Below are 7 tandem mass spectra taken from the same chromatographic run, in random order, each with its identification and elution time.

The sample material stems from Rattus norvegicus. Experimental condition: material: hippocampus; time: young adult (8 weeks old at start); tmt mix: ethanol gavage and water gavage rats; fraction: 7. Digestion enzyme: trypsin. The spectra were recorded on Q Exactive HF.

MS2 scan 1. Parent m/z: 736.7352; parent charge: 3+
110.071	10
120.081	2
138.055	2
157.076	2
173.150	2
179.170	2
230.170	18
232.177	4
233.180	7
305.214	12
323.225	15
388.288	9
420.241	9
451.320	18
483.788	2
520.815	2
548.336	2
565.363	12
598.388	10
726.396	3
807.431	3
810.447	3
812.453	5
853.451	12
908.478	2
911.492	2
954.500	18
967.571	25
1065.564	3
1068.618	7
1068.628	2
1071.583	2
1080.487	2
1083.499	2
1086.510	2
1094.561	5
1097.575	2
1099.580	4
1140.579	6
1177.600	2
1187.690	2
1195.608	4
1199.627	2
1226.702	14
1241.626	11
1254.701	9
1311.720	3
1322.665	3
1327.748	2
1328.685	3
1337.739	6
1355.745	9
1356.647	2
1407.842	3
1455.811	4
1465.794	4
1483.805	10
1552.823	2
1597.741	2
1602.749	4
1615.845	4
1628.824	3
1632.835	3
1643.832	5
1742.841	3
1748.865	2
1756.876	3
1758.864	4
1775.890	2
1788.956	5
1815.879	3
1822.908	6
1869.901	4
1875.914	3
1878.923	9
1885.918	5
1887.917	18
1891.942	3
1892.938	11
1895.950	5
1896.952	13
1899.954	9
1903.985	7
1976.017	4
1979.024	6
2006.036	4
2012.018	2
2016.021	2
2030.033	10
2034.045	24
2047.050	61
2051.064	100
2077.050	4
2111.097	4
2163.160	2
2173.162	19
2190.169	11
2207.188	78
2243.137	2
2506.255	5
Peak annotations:
| m/z | ion |
|---|---|
| 451.320 | y1 |
| 565.363 | y2 |
| 853.451 | y4 |
| 954.500 | y5 |
| 1140.579 | y6 |
| 1241.626 | y7 |
| 1356.647 | y8 |
| 1788.956 | y9 |
| 420.241 | b1 |
| 967.571 | b3 |
| 1068.618 | b4 |
| 1254.701 | b5 |
| 1355.745 | b6 |
| 1483.805 | b7 |
| 1643.832 | b8 |
| 548.336 | y2-NH3 |
| 1337.739 | b6-H2O |
| 1465.794 | b7-H2O |
| 1226.702 | a5 |
| 1327.748 | a6 |
| 1455.811 | a7 |
| 1615.845 | a8 |
| 305.214 | tag ion |
Top candidate: [TMTpro]-DK[TMTpro]DTWTQC[Carbamidomethyl]NK[TMTpro] [0.99]
Retention time: 48.9 min

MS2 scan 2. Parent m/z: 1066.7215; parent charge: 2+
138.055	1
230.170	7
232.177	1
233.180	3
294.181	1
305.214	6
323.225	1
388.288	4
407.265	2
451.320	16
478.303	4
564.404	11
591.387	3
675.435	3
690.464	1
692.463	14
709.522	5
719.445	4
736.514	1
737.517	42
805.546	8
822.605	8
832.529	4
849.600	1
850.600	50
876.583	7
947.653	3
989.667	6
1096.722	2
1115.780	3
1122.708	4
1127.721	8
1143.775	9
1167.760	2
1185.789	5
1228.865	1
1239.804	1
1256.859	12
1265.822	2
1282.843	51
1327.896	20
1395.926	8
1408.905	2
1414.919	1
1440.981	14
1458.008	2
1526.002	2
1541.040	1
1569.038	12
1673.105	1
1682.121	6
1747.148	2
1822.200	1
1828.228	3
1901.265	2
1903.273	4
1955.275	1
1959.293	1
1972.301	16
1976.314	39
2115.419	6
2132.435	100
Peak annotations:
| m/z | ion |
|---|---|
| 451.320 | y1 |
| 564.404 | y2 |
| 692.463 | y3 |
| 805.546 | y4 |
| 876.583 | y5 |
| 989.667 | y6 |
| 1185.789 | y8 |
| 1282.843 | y9 |
| 1395.926 | y10 |
| 737.517 | b1 |
| 850.600 | b2 |
| 947.653 | b3 |
| 1143.775 | b5 |
| 1256.859 | b6 |
| 1327.896 | b7 |
| 1440.981 | b8 |
| 1569.038 | b9 |
| 1682.121 | b10 |
| 675.435 | y3-NH3 |
| 1265.822 | y9-NH3 |
| 709.522 | a1 |
| 822.605 | a2 |
| 1115.780 | a5 |
| 1228.865 | a6 |
| 1541.040 | a9 |
| 2132.435 | p |
| 294.181 | internal-PPV |
| 407.265 | internal-LPPV |
| 478.303 | internal-PPVLA |
| 591.387 | internal-PPVLAI |
| 305.214 | tag ion |
Top candidate: [TMTpro]-K[TMTpro]LPPVLAIQLK[TMTpro] [0.99]
Retention time: 91.9 min

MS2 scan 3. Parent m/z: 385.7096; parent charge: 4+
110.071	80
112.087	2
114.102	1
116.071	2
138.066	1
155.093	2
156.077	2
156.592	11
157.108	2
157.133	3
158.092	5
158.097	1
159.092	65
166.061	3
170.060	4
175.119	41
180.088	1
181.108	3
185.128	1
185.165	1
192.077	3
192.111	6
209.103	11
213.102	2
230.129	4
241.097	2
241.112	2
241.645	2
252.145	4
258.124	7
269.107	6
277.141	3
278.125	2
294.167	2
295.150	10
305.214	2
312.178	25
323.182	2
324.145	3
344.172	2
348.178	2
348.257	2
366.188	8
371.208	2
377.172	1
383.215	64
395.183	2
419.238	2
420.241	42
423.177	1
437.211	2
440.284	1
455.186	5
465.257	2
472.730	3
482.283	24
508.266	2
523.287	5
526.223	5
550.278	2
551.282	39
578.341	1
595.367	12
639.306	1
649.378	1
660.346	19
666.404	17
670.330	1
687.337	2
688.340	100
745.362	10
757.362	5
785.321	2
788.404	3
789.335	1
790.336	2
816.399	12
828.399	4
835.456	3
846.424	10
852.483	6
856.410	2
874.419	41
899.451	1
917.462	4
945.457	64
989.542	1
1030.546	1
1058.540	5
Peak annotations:
| m/z | ion |
|---|---|
| 175.119 | y1 |
| 312.178 | y2 |
| 156.592 | y2²⁺ |
| 383.215 | y3 |
| 192.111 | y3²⁺ |
| 482.283 | y4 |
| 241.645 | y4²⁺ |
| 595.367 | y5 |
| 666.404 | y6 |
| 852.483 | y7 |
| 989.542 | y8 |
| 420.241 | b1 |
| 551.282 | b2 |
| 688.340 | b3 |
| 874.419 | b4 |
| 945.457 | b5 |
| 1058.540 | b6 |
| 157.108 | y1-H2O |
| 158.092 | y1-NH3 |
| 294.167 | y2-H2O |
| 295.150 | y2-NH3 |
| 366.188 | y3-NH3 |
| 465.257 | y4-NH3 |
| 578.341 | y5-NH3 |
| 649.378 | y6-NH3 |
| 835.456 | y7-NH3 |
| 670.330 | b3-H2O |
| 856.410 | b4-H2O |
| 523.287 | a2 |
| 660.346 | a3 |
| 846.424 | a4 |
| 917.462 | a5 |
| 1030.546 | a6 |
| 157.133 | internal-AL-CO |
| 181.108 | internal-AH-CO |
| 185.128 | internal-AL |
| 209.103 | internal-AH |
| 230.129 | internal-WA-CO |
| 241.112 | internal-MH-CO |
| 258.124 | internal-WA |
| 269.107 | internal-MH |
| 324.145 | internal-HW |
| 371.208 | internal-WAL |
| 395.183 | internal-HWA |
| 455.186 | internal-MHW |
| 508.266 | internal-HWAL |
| 526.223 | internal-MHWA |
| 110.071 | imm(H) |
| 112.087 | imm(R-NH3) |
| 159.092 | imm(W) |
| 305.214 | tag ion |
Top candidate: [TMTpro]-DMHWALVAHR [0.99]
Retention time: 52.7 min

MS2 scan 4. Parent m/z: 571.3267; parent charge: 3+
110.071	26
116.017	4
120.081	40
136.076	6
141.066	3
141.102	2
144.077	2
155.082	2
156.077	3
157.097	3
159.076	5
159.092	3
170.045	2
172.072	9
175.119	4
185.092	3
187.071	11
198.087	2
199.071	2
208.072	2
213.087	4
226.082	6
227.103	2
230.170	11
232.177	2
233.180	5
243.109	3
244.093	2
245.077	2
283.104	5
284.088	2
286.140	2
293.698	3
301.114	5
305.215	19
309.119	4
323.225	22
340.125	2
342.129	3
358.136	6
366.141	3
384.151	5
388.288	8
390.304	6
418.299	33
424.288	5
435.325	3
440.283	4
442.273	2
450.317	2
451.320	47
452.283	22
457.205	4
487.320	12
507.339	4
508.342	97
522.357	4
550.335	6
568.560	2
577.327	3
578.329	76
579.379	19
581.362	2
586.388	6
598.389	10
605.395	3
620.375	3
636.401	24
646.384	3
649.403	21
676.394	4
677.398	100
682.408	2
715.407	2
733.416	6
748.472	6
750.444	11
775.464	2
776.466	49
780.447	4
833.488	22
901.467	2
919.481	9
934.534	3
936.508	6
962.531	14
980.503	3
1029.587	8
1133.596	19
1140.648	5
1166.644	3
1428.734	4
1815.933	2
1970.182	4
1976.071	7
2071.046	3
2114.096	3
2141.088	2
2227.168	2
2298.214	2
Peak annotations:
| m/z | ion |
|---|---|
| 451.320 | y1 |
| 508.342 | y2 |
| 579.379 | y3 |
| 636.401 | y4 |
| 750.444 | y5 |
| 936.508 | y7 |
| 418.299 | b1 |
| 578.329 | b2 |
| 677.398 | b3 |
| 776.466 | b4 |
| 833.488 | b5 |
| 962.531 | b6 |
| 1133.596 | b8 |
| 733.416 | y5-NH3 |
| 919.481 | y7-NH3 |
| 390.304 | a1 |
| 550.335 | a2 |
| 649.403 | a3 |
| 748.472 | a4 |
| 934.534 | a6 |
| 144.077 | internal-NG-CO |
| 157.097 | internal-VG |
| 159.076 | internal-GE-CO |
| 172.072 | internal-NG |
| 187.071 | internal-GE |
| 226.082 | internal-EN-H2O |
| 243.109 | internal-NGA |
| 244.093 | internal-EN |
| 283.104 | internal-GEN-H2O |
| 286.140 | internal-VGE |
| 301.114 | internal-GEN |
| 358.136 | internal-GENG |
| 305.215 | tag ion |
Top candidate: [TMTpro]-IC[Carbamidomethyl]VVGENGAGK[TMTpro] [0.99]
Retention time: 63.6 min

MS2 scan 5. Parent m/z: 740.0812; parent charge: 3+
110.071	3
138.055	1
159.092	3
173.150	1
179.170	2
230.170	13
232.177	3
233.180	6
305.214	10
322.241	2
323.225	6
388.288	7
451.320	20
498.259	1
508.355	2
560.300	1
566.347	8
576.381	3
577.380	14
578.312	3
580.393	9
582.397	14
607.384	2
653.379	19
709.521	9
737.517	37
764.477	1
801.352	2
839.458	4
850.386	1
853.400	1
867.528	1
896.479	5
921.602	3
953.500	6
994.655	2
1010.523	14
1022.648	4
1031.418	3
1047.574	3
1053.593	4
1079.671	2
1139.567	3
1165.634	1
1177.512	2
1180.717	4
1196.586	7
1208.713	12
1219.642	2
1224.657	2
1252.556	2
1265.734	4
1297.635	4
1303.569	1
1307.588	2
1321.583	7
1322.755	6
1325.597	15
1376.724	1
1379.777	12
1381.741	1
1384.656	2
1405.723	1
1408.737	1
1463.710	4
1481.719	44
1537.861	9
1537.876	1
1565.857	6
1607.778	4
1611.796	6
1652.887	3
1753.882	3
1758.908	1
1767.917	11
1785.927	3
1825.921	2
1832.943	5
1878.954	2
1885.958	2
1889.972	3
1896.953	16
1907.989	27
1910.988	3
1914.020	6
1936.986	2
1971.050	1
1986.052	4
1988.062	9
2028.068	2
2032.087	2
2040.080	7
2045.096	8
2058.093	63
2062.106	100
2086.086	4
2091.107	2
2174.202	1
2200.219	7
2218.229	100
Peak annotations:
| m/z | ion |
|---|---|
| 451.320 | y1 |
| 566.347 | y2 |
| 653.379 | y3 |
| 839.458 | y4 |
| 896.479 | y5 |
| 953.500 | y6 |
| 1010.523 | y7 |
| 1139.567 | y8 |
| 1196.586 | y9 |
| 1297.635 | y10 |
| 1384.656 | y11 |
| 1481.719 | y12 |
| 737.517 | b1 |
| 921.602 | b3 |
| 1022.648 | b4 |
| 1079.671 | b5 |
| 1208.713 | b6 |
| 1265.734 | b7 |
| 1322.755 | b8 |
| 1379.777 | b9 |
| 1565.857 | b10 |
| 1652.887 | b11 |
| 1767.917 | b12 |
| 1463.710 | y12-H2O |
| 709.521 | a1 |
| 994.655 | a4 |
| 1180.717 | a6 |
| 1537.861 | a10 |
| 2218.229 | p |
| 159.092 | imm(W) |
| 305.214 | tag ion |
Top candidate: [TMTpro]-K[TMTpro]PSTGEGGGWSDK[TMTpro] [0.99]
Retention time: 49.7 min

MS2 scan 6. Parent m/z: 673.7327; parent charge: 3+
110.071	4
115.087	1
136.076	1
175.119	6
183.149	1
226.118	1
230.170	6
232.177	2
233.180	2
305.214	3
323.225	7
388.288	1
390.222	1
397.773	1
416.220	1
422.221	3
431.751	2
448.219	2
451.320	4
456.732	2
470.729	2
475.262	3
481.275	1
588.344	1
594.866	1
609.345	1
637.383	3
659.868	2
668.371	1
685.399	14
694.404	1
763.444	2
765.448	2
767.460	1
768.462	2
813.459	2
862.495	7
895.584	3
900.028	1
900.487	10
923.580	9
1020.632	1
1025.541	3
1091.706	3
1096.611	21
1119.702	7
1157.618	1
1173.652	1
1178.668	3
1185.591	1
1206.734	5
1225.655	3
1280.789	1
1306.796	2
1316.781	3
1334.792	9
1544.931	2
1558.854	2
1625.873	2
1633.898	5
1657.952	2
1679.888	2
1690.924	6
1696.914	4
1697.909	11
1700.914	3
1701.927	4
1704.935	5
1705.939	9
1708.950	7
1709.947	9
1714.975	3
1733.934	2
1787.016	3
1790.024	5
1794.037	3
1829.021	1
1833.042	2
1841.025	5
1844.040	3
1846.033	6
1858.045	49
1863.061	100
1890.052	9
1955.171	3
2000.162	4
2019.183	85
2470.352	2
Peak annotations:
| m/z | ion |
|---|---|
| 175.119 | y1 |
| 475.262 | y5 |
| 588.344 | y6 |
| 685.399 | y7 |
| 813.459 | y8 |
| 900.487 | y9 |
| 1096.611 | y11 |
| 1225.655 | y12 |
| 1657.952 | y13 |
| 397.773 | b2²⁺ |
| 923.580 | b3 |
| 1020.632 | b4 |
| 1119.702 | b5 |
| 1206.734 | b6 |
| 1334.792 | b7 |
| 1544.931 | b9 |
| 668.371 | y7-NH3 |
| 594.866 | b6-H2O²⁺ |
| 1316.781 | b7-H2O |
| 895.584 | a3 |
| 1091.706 | a5 |
| 1306.796 | a7 |
| 2019.183 | p |
| 305.214 | tag ion |
Top candidate: [TMTpro]-GK[TMTpro]EPVSQPIGGSVR [0.99]
Retention time: 45.8 min

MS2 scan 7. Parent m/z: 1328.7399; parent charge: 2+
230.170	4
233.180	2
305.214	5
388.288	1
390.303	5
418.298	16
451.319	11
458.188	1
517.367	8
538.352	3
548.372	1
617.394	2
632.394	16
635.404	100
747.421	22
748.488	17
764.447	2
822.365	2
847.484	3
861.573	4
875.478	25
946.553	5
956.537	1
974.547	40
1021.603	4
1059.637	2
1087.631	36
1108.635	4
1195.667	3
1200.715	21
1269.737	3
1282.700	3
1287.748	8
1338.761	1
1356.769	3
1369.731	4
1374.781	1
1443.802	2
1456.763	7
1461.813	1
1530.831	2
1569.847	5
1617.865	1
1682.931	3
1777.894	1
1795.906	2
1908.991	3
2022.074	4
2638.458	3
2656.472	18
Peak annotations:
| m/z | ion |
|---|---|
| 451.319 | y1 |
| 538.352 | y2 |
| 635.404 | y3 |
| 748.488 | y4 |
| 861.573 | y5 |
| 1021.603 | y6 |
| 1108.635 | y7 |
| 1195.667 | y8 |
| 1282.700 | y9 |
| 1369.731 | y10 |
| 1456.763 | y11 |
| 1569.847 | y12 |
| 1682.931 | y13 |
| 418.298 | b1 |
| 517.367 | b2 |
| 632.394 | b3 |
| 747.421 | b4 |
| 875.478 | b5 |
| 974.547 | b6 |
| 1087.631 | b7 |
| 1200.715 | b8 |
| 1287.748 | b9 |
| 1374.781 | b10 |
| 1461.813 | b11 |
| 1795.906 | b14 |
| 1908.991 | b15 |
| 2022.074 | b16 |
| 617.394 | y3-H2O |
| 956.537 | b6-H2O |
| 1269.737 | b9-H2O |
| 1356.769 | b10-H2O |
| 1443.802 | b11-H2O |
| 1530.831 | b12-H2O |
| 1617.865 | b13-H2O |
| 1777.894 | b14-H2O |
| 390.303 | a1 |
| 847.484 | a5 |
| 946.553 | a6 |
| 1059.637 | a7 |
| 2656.472 | p |
| 458.188 | internal-VDDQ |
| 305.214 | tag ion |
Top candidate: [TMTpro]-IVDDQVILSSSSSC[Carbamidomethyl]LLPSK[TMTpro] [0.99]
Retention time: 98.2 min